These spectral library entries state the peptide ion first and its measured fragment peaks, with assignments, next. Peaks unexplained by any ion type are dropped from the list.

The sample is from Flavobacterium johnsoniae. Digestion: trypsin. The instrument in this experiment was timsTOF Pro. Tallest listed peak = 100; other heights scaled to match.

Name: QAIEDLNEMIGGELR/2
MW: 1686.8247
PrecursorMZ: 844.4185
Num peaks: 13
379.199 14 y(7)-H2O^2
501.234 18 y(9)-NH3^2
531.280 60 y(5)
540.221 35 b(5)-NH3
644.368 83 y(6)
775.415 23 y(7)
835.908 100 precursor-NH3^2
896.410 33 b(8)-NH3
904.452 19 y(8)
913.430 23 b(8)
1018.500 20 y(9)
1246.626 16 y(11)
1488.714 17 y(13)
Assignment confidence: 0.99

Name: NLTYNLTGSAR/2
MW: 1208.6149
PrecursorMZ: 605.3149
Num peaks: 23
228.135 5 b(2)
237.129 5 y(5)-H2O^2
311.170 26 b(3)-H2O
316.161 6 y(3)-NH3
333.183 12 y(3)
373.183 3 y(4)-NH3
379.159 3 int. TYN
390.209 17 y(4)
432.710 4 y(8)-NH3^2
474.225 4 y(5)-NH3
474.239 9 b(4)-H2O
475.216 3 b(4)-NH3
482.743 5 y(9)-H2O^2
539.284 16 y(10)-H2O^2
589.253 3 b(5)-NH3
596.316 9 precursor-H2O^2
701.356 3 b(6)-H2O
718.384 83 y(7)
820.432 2 b(7)
864.426 4 y(8)-NH3
881.443 41 y(8)
982.496 100 y(9)
1095.591 3 y(10)
Assignment confidence: 0.99

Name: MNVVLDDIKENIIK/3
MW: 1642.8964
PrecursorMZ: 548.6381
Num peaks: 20
246.093 4 b(2)
313.190 16 int. NVV
317.161 10 a(3)
426.274 8 int. NVVL
427.200 5 b(4)-NH3
477.784 9 y(8)-H2O^2
486.794 9 y(8)^2
540.283 4 b(5)-NH3
542.973 13 precursor-NH3^3
544.304 12 y(9)^2
600.851 32 y(10)^2
616.369 25 y(5)
699.918 11 y(12)^2
744.450 4 y(6)
748.418 12 y(13)-NH3^2
900.461 6 b(8)
972.565 8 y(8)
1087.593 16 y(9)
1299.753 100 y(11)
1512.868 30 y(13)
Assignment confidence: 0.99

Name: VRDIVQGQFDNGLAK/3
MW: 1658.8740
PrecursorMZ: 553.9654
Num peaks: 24
239.148 4 b(2)-NH3
356.210 4 b(6)^2
384.717 7 b(7)^2
388.255 9 y(4)
413.217 3 int. VQGQ
437.731 4 y(8)-H2O^2
456.244 4 int. DIVQ
456.293 8 a(4)
484.291 33 b(4)
485.271 7 y(5)-NH3
502.299 31 y(5)
530.260 4 y(10)-H2O^2
583.357 100 b(5)
617.327 42 y(6)
711.408 12 b(6)
740.442 6 a(7)
747.372 5 y(7)-NH3
764.393 62 y(7)
768.436 61 b(7)
875.421 15 y(8)-NH3
932.453 10 y(9)-NH3
949.472 43 y(9)
1060.503 3 y(10)-NH3
1077.546 8 y(10)
Assignment confidence: 0.99